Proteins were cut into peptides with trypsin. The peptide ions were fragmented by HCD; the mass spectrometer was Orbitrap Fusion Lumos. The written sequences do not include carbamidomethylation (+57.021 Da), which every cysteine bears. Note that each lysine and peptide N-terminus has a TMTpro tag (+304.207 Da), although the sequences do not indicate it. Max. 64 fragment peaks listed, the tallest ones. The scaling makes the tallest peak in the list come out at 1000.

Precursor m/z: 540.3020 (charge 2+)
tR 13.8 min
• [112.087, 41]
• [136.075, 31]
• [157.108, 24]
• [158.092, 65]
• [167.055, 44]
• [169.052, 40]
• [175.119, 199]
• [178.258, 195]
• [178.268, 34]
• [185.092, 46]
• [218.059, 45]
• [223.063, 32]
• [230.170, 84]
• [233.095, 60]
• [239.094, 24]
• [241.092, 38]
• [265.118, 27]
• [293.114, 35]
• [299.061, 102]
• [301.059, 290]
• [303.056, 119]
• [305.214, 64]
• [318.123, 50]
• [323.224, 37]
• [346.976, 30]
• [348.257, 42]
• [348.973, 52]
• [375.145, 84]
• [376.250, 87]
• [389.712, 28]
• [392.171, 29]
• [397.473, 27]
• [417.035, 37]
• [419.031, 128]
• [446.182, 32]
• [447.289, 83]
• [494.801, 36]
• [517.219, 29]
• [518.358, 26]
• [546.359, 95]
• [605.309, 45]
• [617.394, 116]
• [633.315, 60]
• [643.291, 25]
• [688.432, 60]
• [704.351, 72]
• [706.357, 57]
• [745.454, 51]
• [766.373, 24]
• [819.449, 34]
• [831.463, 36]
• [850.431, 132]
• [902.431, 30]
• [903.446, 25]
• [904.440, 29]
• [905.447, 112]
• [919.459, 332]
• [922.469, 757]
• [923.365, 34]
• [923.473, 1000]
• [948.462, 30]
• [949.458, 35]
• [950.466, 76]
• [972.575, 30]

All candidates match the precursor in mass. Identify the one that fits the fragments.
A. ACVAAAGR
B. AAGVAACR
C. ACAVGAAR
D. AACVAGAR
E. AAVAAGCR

Answer: E, AAVAAGCR. In terms of matched b and y ions, the counts are 3 for A, 6 for B, 3 for C, 5 for D and 10 for E.

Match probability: 99%
Matched peaks: 175.119 (y1) | 392.171 (y3) | 633.315 (y6) | 704.351 (y7) | 376.250 (b1) | 447.289 (b2) | 546.359 (b3) | 617.394 (b4) | 688.432 (b5) | 745.454 (b6) | 157.108 (y1-18) | 158.092 (y1-17) | 318.123 (y2-17) | 375.145 (y3-17) | 446.182 (y4-17) | 517.219 (y5-17) | 348.257 (a1) | 518.358 (a3) | 112.087 (immonium R-17) | 305.214 (tag ion)